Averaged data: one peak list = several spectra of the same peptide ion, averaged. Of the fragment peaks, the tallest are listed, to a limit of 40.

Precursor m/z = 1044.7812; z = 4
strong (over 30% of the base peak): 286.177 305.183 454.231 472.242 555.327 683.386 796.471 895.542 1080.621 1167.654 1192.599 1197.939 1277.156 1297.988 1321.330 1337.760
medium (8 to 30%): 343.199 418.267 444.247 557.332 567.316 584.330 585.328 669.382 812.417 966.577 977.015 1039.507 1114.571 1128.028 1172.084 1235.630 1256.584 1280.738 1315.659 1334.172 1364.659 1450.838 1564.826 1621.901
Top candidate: TIAGEIGSSTMPHKVNPIDFENSEGNLGLSNAVLQHLASK
P(correct): 0.99
PTMs: none
Theoretical neutral mass: 4175.0957 Da
Explained intensity: 84%
Bonds covered: 22 of 39
Taxon: Escherichia coli
What each peak is:
305.183	y3
418.267	y4
555.327	y5
683.386	y6
796.471	y7
895.542	y8
966.577	y9
1080.621	y10
1167.654	y11
584.330	y11++
1280.738	y12
1337.760	y13
669.382	y13++
1450.838	y14
1621.901	y16
1114.571	y21++
1172.084	y22++
1277.156	y24++
1334.172	y25++
1197.939	y34+++
1235.630	y35+++
1321.330	y38+++
286.177	b3
343.199	b4
472.242	b5
585.328	b6
812.417	b16++
454.231	b5-H2O
567.316	b6-H2O
444.247	a5
557.332	a6

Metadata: Organism(s): Escherichia coli. Fragmentation was carried out by HCD.